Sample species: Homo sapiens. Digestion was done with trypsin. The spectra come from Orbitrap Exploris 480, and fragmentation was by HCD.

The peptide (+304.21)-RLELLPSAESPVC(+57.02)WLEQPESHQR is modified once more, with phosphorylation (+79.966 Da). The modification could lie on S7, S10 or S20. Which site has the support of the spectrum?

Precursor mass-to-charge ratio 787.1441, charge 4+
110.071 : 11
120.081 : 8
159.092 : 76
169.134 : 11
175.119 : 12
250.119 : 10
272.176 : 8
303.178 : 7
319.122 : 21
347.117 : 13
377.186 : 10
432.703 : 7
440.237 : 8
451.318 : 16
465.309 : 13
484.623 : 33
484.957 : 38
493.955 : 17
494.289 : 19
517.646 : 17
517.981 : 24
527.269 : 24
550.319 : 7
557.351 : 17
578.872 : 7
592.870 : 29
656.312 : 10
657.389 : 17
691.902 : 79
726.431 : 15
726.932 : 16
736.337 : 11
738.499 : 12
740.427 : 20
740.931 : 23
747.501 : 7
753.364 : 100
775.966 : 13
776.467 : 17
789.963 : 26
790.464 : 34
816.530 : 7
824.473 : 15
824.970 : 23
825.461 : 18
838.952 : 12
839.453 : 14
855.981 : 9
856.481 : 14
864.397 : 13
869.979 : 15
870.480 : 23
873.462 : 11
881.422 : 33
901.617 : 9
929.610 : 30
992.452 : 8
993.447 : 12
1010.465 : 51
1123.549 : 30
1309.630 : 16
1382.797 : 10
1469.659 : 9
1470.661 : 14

The site is S10, that is, (+304.21)-RLELLPSAES(+79.97)PVC(+57.02)WLEQPESHQR. Ion(s) b7^2 at 557.351, b8^2 at 592.870 and b9^2 at 657.389: match for S10, no match for S7. Modification at S10 explains y6 at 753.364, y7 at 881.422 and y8 at 1010.465; modification at S20 does not.

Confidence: 99%
Explained peaks:
y1 175.119
y2 303.178
y3 440.237
y4 527.269
y5 656.312
y6 753.364
y6^2 377.186
y7 881.422
y8 1010.465
y9 1123.549
y10 1309.630
y11 1469.659
b4 816.530
b5 929.610
b5^2 465.309
b7^2 557.351
b8^2 592.870
b9^2 657.389
b12^2 838.952
y6-NH3 736.337
y7-NH3 864.397
y7-NH3^2 432.703
y8-H2O 992.452
y8-NH3 993.447
b10-H3PO4 1382.797
b10-H3PO4^2 691.902
b11-H3PO4^2 740.427
b12-H3PO4^2 789.963
b13-H3PO4^2 869.979
a5 901.617
C(+57.02)W-CO internal 319.122
C(+57.02)W internal 347.117
imm(H) 110.071
imm(W) 159.092
b11-H3PO4^2+i 740.931
b12-H3PO4^2+i 790.464
b12^2+i 839.453
b13-H3PO4^2+i 870.480
y11+i 1470.661